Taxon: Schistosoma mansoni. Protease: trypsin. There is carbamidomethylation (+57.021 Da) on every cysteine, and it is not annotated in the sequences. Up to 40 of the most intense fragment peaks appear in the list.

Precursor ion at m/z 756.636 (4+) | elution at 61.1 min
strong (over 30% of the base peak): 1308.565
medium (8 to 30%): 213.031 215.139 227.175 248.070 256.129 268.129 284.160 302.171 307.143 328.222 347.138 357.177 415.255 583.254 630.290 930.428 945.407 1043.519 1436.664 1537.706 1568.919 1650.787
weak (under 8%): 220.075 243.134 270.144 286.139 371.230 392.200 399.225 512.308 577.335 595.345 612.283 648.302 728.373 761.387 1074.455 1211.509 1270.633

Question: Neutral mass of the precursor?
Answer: First m/z − 1.00728, then × 4: 3022.515 Da.

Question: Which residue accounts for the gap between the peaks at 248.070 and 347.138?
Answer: Measured gap 99.068 versus residue mass 99.068: a match to valine (V).

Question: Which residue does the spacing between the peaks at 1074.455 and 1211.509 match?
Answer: The peaks are 137.054 apart, matching histidine (H) with residue mass 137.059.

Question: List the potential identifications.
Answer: SCVSTIIITPSTILTKPHESFQFECK 99%

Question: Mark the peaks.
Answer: 215.139 (int. TI) | 220.075 (a2) | 227.175 (int. II) | 248.070 (b2) | 268.129 (int. TPS-H2O) | 284.160 (int. STI-H2O) | 286.139 (int. TPS) | 302.171 (int. STI) | 307.143 (y2) | 328.222 (int. TII) | 347.138 (b3) | 399.225 (int. ITPS) | 415.255 (int. STII) | 512.308 (int. PSTIL) | 583.254 (y4) | 630.290 (b6-H2O) | 648.302 (b6) | 761.387 (b7) | 945.407 (y7) | 1074.455 (y8) | 1211.509 (y9) | 1308.565 (y10) | 1436.664 (y11) | 1537.706 (y12) | 1650.787 (y13)

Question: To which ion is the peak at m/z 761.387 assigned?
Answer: The annotation at m/z 761.387 is b7, which stands for the first 7 residues (SCVSTII), charge 1+.

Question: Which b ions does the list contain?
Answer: b2, b3, b6 and b7.